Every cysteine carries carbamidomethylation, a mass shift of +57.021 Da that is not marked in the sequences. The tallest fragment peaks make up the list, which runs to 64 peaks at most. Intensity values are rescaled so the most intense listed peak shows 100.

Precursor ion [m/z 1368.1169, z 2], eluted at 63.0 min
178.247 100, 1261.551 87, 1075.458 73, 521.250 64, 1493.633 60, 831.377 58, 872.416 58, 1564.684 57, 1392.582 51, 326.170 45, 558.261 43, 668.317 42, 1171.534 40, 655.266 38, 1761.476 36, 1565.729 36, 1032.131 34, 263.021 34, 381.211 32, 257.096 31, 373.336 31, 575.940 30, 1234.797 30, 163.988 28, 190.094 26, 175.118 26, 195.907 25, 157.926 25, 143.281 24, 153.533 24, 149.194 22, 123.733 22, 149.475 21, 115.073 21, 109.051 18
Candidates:
* (-17.03)-QTIMTSNLNNAATMSVEDYFTMNR	90%
Mods: cyclisation to pyroglutamate on the N-terminus | Chemical formula: C114H179N31O41S3 | Calculated mass: 2734.2037 Da | Bonds covered: 12 of 23 | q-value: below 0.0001 | Precursor neutral mass: 2734.219 Da | Order not fixed by the main ion series: Q1-I3, M4-T5, S6-L8, N9-A11, S15-V16, E17-D18, T21-N23
Ion assignments:
ion	m/z
y1	175.118
b3	326.170
y4	521.250
b5	558.261
y5	668.317
y6	831.377
b8	872.416
y8	1075.458
b11	1171.534
y10	1261.551
y11	1392.582
y12	1493.633
y13	1564.684

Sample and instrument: The material is from Prevotella intermedia ATCC 25611 = DSM 20706. Sample details: strain: ATCC 25611. Protein digestion was performed with trypsin. What were the spectra measured on? Orbitrap Fusion Lumos.